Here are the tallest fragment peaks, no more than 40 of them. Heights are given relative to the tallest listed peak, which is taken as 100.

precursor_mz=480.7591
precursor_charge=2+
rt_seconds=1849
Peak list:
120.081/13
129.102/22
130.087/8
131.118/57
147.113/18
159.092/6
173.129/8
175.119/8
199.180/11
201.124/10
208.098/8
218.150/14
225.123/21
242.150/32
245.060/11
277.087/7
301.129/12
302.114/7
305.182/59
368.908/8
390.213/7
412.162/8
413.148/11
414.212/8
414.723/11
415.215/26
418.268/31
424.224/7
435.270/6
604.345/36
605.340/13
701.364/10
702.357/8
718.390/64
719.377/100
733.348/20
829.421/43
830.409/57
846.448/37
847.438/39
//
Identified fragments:
147.11: y1 +K
218.15: y2 +A
305.18: y3 +S
418.27: y4 +L
604.35: y5 +W
719.38: y6 +N[+0.9840]
847.44: y7 +Q
424.22: y7^2
242.15: b2 +IQ
129.10: y1-18
130.09: y1-17
201.12: y2-17
701.36: y6-18
702.36: y6-17
829.42: y7-18
830.41: y7-17
415.22: y7-18^2
225.12: b2-17
302.11: N[+0.9840]W internal
159.09: Imm-W
First choice: IQN[+0.9840]WLSAK
Reliability: very high
Other contenders: nothing close
Modified residues: deamidation on N3; Molecular formula: C44H69N11O13; Monoisotopic mass: 959.5076 Da; Precursor error: -4.1 ppm; Matched intensity: 63%; Bond coverage: 7 of 7; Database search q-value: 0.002; Protein's organism: Homo sapiens

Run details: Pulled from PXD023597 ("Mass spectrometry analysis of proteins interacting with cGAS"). The sample analysed here came from Homo sapiens. Sample conditions: strain: HEK293A; material: cell lysate immunoprecipitate; extract: S-protein agarose pull-down, SDS-PAGE gel slices, trypsin digest. Proteolytic enzyme: trypsin. Spectra from LTQ Orbitrap Elite, fragmentation method HCD.